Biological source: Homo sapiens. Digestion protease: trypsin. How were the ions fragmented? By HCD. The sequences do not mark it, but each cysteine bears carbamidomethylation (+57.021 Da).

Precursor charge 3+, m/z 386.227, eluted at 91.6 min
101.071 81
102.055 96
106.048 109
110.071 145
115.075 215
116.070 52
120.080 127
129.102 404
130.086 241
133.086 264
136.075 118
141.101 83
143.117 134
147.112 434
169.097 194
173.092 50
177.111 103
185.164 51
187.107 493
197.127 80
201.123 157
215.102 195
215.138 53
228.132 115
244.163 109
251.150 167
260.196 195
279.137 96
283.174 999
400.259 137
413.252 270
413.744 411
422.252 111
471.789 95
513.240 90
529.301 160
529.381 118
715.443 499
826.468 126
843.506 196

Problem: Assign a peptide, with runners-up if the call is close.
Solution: VDVQGEIRLK (prob. 0.99)

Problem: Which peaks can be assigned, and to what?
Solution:
101.071 → immonium Q
102.055 → immonium E
129.102 → y1-H2O
130.086 → y1-NH3
147.112 → y1
187.107 → a2
215.102 → b2
228.132 → int VQ
260.196 → y2
413.252 → y7-H2O++
413.744 → y7-NH3++
422.252 → y7++
471.789 → y8++
529.301 → y9++
529.381 → y4
715.443 → y6
826.468 → y7-NH3
843.506 → y7